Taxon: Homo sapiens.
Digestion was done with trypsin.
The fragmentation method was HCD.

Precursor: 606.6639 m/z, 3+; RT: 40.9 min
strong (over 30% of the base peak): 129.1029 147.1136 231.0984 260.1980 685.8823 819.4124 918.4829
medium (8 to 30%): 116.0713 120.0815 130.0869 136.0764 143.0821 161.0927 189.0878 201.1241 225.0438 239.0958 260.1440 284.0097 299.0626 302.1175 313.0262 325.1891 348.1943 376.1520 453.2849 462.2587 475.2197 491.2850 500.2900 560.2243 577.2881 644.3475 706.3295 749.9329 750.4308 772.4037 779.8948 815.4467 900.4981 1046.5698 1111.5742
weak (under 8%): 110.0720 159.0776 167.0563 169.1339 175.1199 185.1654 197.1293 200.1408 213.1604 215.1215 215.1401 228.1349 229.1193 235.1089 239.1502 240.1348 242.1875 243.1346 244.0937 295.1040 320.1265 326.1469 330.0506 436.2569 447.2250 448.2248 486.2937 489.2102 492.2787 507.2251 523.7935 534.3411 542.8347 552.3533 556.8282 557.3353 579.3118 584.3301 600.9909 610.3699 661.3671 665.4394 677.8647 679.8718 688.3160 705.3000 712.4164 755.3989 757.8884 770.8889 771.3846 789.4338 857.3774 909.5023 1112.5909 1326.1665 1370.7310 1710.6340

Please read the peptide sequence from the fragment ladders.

Taking the precursor at m/z 606.6639 with its charge of 3+, we get a neutral mass of 1816.970 Da.

Here is the y series, read from the C-terminus and starting from water plus a proton (19.018):
y1 147.1136: +128.0958 = K
y2 260.1980: +113.0844 = L/I
y4 462.2587: +202.0607 = a gap that could be A + M, or D + S
y5 577.2881: +115.0294 = D
y6 706.3295: +129.0414 = E
y7 819.4124: +113.0829 = L/I
y8 918.4829: +99.0705 = V
y9 1046.5698: +128.0869 = K
Last y -> MH+ (whole peptide): 771.41 = a gap (residues unknown)

Reading from the N-terminal end, the b series starts at a proton (1.007):
b2 189.0878: +188.0805 = a gap that could be G + M, or S + T
b3 320.1265: +131.0387 = M
b4 448.2248: +128.0983 = K
b6 644.3475: +196.1227 = a gap that could be P + V
b7 772.4037: +128.0562 = Q
b8 900.4981: +128.0944 = K

Partial sequence: [188.0805]MK[196.1227]QKVLED[202.0607]LK. Mass does not tell L from I, so L stands for either.

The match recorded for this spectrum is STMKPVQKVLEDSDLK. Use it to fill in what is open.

ST weighs 188.080, for the gap of 188.0805.
PV weighs 196.121, for the gap of 196.1227.
SD weighs 202.059, for the gap of 202.0607.
Total: 1816.960 Da calculated, 1816.970 Da from the precursor.

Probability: 0.99
Peak assignments:
| m/z | ion |
|---|---|
| 129.1029 | y1-H2O |
| 130.0869 | y1-NH3 |
| 147.1136 | y1 |
| 161.0927 | a2 |
| 169.1339 | int(PV-CO) |
| 185.1654 | int(VL-CO) |
| 189.0878 | b2 |
| 197.1293 | int(PV) |
| 200.1408 | int(VQ-CO) |
| 201.1241 | int(DL-CO) |
| 213.1604 | int(VL) |
| 215.1401 | int(LE-CO) |
| 228.1349 | int(VQ) |
| 229.1193 | int(DL) |
| 242.1875 | y2-H2O |
| 243.1346 | int(LE) |
| 260.1440 | int(MK) |
| 260.1980 | y2 |
| 302.1175 | b3-H2O |
| 320.1265 | b3 |
| 325.1891 | int(PVQ) |
| 448.2248 | b4 |
| 453.2849 | int(KPVQ) |
| 462.2587 | y4 |
| 491.2850 | b9-H2O 2+ |
| 500.2900 | b9 2+ |
| 523.7935 | y9 2+ |
| 552.3533 | int(PVQKV) |
| 556.8282 | b10 2+ |
| 557.3353 | b10 2+ isotope |
| 577.2881 | y5 |
| 579.3118 | y10-NH3 2+ |
| 600.9909 | precursor-NH3 3+ |
| 644.3475 | b6 |
| 665.4394 | int(PVQKVL) |
| 685.8823 | y12 2+ |
| 688.3160 | y6-H2O |
| 706.3295 | y6 |
| 749.9329 | y13 2+ |
| 750.4308 | y13 2+ isotope |
| 770.8889 | b14-H2O 2+ |
| 771.3846 | b14-NH3 2+ |
| 772.4037 | b7 |
| 779.8948 | b14 2+ |
| 815.4467 | y14 2+ |
| 819.4124 | y7 |
| 900.4981 | b8 |
| 918.4829 | y8 |
| 1046.5698 | y9 |